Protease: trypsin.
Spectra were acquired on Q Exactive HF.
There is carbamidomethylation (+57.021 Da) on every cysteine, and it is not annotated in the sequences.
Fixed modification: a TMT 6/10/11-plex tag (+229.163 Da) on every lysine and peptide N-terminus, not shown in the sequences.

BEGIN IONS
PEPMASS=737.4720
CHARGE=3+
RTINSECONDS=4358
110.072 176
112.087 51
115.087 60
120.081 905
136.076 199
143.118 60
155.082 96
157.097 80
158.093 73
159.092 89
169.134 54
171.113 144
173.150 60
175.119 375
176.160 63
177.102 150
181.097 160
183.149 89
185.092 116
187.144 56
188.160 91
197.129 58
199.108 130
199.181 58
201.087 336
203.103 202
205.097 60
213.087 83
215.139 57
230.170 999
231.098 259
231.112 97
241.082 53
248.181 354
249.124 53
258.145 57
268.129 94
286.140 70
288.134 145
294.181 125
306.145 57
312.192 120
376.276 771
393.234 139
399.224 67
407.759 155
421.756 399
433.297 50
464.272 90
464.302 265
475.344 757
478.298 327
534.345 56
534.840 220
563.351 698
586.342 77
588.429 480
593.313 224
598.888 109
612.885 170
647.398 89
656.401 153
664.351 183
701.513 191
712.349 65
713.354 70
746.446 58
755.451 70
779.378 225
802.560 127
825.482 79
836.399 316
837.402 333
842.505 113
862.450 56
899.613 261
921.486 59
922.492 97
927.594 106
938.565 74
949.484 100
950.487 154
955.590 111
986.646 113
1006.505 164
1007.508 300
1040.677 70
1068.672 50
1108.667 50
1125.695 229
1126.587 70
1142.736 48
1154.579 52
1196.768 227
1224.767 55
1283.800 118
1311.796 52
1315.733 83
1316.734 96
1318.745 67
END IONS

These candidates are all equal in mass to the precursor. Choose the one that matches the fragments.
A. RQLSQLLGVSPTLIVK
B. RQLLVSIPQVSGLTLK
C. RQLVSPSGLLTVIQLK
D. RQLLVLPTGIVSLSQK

A (RQLSQLLGVSPTLIVK). The b and y ion matches total 21 for A, 1 for B, 1 for C and 1 for D.

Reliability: near certain, 99%
Labelled peaks: 112.087 [Imm-R-NH3], 230.170 [intact tag], 268.129 [internal SPT-H2O], 286.140 [internal SPT], 294.181 [internal PTL-H2O], 312.192 [internal PTL], 376.276 [y1], 399.224 [internal SPTL], 421.756 [b5 2+], 475.344 [y2], 478.298 [b6 2+], 534.840 [b7 2+], 563.351 [b8 2+], 588.429 [y3], 612.885 [b9 2+], 647.398 [b10-H2O 2+], 656.401 [b10 2+], 701.513 [y4], 746.446 [b12-H2O 2+], 755.451 [b12 2+], 802.560 [y5], 825.482 [b5-NH3], 842.505 [b5], 899.613 [y6], 927.594 [a6], 938.565 [b6-NH3], 955.590 [b6], 986.646 [y7], 1040.677 [a7], 1068.672 [b7], 1108.667 [b8-NH3], 1125.695 [b8], 1142.736 [y9], 1196.768 [a9], 1224.767 [b9], 1283.800 [a10], 1311.796 [b10]